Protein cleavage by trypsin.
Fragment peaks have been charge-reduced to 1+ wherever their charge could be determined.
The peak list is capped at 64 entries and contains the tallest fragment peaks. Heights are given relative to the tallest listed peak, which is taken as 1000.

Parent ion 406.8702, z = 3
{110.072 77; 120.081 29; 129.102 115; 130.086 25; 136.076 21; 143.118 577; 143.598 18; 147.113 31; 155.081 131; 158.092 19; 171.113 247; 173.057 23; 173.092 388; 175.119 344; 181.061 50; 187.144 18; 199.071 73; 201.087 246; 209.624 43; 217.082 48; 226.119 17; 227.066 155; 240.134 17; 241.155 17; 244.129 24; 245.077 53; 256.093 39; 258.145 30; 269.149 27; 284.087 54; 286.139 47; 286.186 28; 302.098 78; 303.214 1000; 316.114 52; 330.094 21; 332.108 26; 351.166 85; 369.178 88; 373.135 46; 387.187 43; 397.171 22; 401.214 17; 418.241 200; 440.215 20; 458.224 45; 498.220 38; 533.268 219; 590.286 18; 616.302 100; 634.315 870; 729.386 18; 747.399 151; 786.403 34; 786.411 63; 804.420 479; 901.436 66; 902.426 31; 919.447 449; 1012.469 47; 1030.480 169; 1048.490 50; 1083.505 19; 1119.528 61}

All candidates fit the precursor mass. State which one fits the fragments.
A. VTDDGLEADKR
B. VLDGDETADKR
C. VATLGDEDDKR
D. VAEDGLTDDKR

Option D.

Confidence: secure
Peaks accounted for: 175.119 [y1], 303.214 [y2], 418.241 [y3], 209.624 [y3(2+)], 533.268 [y4], 634.315 [y5], 747.399 [y6], 804.420 [y7], 919.447 [y8], 1048.490 [y9], 1119.528 [y10], 171.113 [b2], 158.092 [y1-17], 286.186 [y2-17], 143.598 [y2-17(2+)], 401.214 [y3-17], 616.302 [y5-18], 729.386 [y6-18], 786.411 [y7-18], 901.436 [y8-18], 902.426 [y8-17], 1030.480 [y9-18], 397.171 [b4-18], 143.118 [a2], 173.057 [internal DG], 173.092 [internal AE-28], 199.071 [internal TD-18], 201.087 [internal AE], 217.082 [internal TD], 227.066 [internal ED-18], 244.129 [internal DK], 245.077 [internal ED], 284.087 [internal EDG-18], 286.139 [internal DGL], 302.098 [internal EDG], 316.114 [internal AED], 332.108 [internal TDD], 373.135 [internal AEDG], 387.187 [internal DGLT]